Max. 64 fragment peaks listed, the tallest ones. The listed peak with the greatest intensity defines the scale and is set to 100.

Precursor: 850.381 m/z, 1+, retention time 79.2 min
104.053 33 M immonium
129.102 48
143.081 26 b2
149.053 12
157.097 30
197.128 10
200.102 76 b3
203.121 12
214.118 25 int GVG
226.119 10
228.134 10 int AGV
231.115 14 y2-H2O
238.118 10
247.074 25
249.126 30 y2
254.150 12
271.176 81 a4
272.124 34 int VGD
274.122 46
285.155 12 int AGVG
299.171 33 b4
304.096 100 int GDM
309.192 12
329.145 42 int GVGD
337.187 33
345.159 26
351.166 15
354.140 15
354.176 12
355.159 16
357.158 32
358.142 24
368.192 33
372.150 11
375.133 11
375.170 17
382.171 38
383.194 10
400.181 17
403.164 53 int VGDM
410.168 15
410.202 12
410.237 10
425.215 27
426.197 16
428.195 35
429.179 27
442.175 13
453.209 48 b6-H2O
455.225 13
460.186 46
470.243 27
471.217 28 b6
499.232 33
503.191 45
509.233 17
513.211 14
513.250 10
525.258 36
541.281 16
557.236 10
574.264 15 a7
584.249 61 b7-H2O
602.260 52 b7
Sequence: AAGVGDMVM, 0.98
Modifications: none | Matched intensity: 45% | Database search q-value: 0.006 | Protein: Large ribosomal subunit protein uL14 (RPL23, P62829) | Protein positions: 54-62 | Taxon: Homo sapiens | Stretches of unproven order: G5-D6, V8-M9

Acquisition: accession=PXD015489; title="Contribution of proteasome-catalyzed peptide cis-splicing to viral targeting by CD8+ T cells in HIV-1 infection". The material is from Homo sapiens. The peptides were measured without protease digestion. Measurements were performed with Orbitrap Fusion Lumos as the instrument.